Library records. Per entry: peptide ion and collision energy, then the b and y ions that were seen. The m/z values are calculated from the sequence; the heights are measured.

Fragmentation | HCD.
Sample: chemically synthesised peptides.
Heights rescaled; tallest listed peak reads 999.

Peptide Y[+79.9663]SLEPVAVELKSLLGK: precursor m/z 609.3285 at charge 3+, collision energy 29
147.1128 / 20 (y1); 204.1343 / 90 (y2); 317.2183 / 40 (y3);
331.0690 / 180 (b2); 430.3024 / 20 (y4); 444.1530 / 40 (b3);
517.3344 / 60 (y5); 529.3344 / 120 (y10²⁺); 573.1956 / 30 (b4);
578.8687 / 50 (y11²⁺); 627.3950 / 999 (y12²⁺); 645.4294 / 50 (y6);
691.9163 / 180 (y13²⁺); 748.4583 / 100 (y14²⁺); 758.5134 / 70 (y7);
887.5560 / 140 (y8); 986.6245 / 90 (y9); 1057.6616 / 210 (y10);
1253.7827 / 40 (y12)

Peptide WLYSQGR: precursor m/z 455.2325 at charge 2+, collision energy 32
175.1190 / 40 (y1); 232.1404 / 30 (y2); 300.1707 / 70 (b2);
360.1990 / 40 (y3); 447.2310 / 300 (y4); 610.2944 / 999 (y5);
723.3784 / 410 (y6)

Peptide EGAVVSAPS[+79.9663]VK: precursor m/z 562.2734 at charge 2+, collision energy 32
147.1128 / 999 (y1); 187.0713 / 270 (b2); 246.1812 / 80 (y2);
258.1085 / 629 (b3); 357.1768 / 260 (b4); 456.2453 / 40 (b5);
510.2323 / 270 (y4); 581.2695 / 140 (y5); 668.3015 / 739 (y6);
767.3699 / 719 (y7); 866.4383 / 190 (y8); 994.4969 / 70 (y10)

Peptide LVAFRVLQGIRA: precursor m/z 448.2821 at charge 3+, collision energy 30
213.1598 / 60 (b2); 416.2616 / 20 (y4); 530.3247 / 200 (y9²⁺);
544.3202 / 30 (y5); 565.8433 / 999 (y10²⁺); 587.3664 / 10 (b5);
615.3775 / 230 (y11²⁺); 657.4042 / 20 (y6); 756.4727 / 20 (y7)